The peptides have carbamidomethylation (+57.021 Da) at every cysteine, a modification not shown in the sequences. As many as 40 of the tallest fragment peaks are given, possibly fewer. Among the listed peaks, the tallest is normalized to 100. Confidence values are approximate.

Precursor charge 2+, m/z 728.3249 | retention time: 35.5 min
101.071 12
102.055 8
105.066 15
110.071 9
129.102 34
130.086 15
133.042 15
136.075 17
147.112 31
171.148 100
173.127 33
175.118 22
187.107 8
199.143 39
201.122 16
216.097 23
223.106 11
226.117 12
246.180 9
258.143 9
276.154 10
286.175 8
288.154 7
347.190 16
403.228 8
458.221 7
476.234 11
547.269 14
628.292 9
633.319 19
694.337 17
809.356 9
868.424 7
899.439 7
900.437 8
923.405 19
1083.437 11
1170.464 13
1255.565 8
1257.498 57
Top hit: VVSSCNDFAEAEK
P(correct): 0.99
Other possibilities: none
Elemental formula: C60H94N16O24S; Protein: IQ motif containing GTPase activating protein 2 (IQGAP2, A0A671TM12); Protein's organism: Sparus aurata; Order not fixed by the main ion series: none
Fragment matches: y1 at 147.112 | y2 at 276.154 | y3 at 347.190 | y4 at 476.234 | y5 at 547.269 | y6 at 694.337 | y7 at 809.356 | y8 at 923.405 | y9 at 1083.437 | y10 at 1170.464 | y11 at 1257.498 | b2 at 199.143 | b3 at 286.175 | y1-H2O at 129.102 | y1-NH3 at 130.086 | y2-H2O at 258.143 | y4-H2O at 458.221 | a2 at 171.148 | internal VS at 187.107 | imm. E at 102.055 | imm. C(cam) at 133.042

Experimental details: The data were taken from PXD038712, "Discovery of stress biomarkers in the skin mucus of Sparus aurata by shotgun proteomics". Sample from Sparus aurata. The peptides come from proteins digested with trypsin. Instrument | Q Exactive.